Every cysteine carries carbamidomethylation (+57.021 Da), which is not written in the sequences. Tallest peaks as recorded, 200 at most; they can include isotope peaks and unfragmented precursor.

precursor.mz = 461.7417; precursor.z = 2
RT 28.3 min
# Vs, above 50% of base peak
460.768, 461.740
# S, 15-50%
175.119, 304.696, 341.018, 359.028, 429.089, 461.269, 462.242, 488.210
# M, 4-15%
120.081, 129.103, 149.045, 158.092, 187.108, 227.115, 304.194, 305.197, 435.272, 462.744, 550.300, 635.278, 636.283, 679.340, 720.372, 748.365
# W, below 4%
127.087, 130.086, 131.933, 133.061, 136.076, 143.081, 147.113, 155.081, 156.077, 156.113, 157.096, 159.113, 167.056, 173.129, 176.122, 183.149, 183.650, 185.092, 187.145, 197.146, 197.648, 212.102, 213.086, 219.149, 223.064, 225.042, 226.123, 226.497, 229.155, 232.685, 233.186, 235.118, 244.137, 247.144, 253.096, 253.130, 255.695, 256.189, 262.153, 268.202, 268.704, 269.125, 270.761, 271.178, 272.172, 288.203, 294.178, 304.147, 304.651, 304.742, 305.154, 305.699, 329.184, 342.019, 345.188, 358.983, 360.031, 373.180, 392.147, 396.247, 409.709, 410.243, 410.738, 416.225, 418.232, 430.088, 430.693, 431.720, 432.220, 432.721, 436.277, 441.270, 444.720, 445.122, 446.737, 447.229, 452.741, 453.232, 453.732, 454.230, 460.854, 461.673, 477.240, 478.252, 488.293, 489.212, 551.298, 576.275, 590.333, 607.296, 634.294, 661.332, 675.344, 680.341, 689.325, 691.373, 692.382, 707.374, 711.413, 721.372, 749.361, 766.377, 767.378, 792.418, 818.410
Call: SREDFLR [0.99]
Mass error: +2.2 ppm
Share of listed intensity explained: 45%
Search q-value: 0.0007
Residues whose order the peaks leave open: S1-R2
Interpreted peaks: 461.74 p 2+, 462.24 p 2+ iso1, 175.12 y1, 488.21 b4, 679.34 y5, 635.28 b5, 435.27 y3, 227.12 b2-NH3, 462.74 p 2+ iso2, 748.37 b6, 720.37 a6, 120.08 F immonium, 158.09 y1-NH3, 550.30 y4, 636.28 b5 iso1, 453.23 p-NH3 2+, 409.71 y6-NH3 2+, 489.21 b4 iso1, 680.34 y5 iso1, 436.28 y3 iso1, 661.33 y5-H2O, 244.14 b2, 721.37 a6 iso1, 818.41 y6-NH3, 271.18 y2-NH3, 453.73 p-NH3 2+ iso1, 288.20 y2, 452.74 p-H2O 2+, 551.30 y4 iso1, 176.12 y1 iso1, 392.15 internal EDF, 454.23 p-NH3 2+ iso2, 373.18 b3, 345.19 a3

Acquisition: Sample origin: Sporothrix sp. Protease: trypsin. Instrument = Orbitrap Exploris 480; fragmentation = HCD.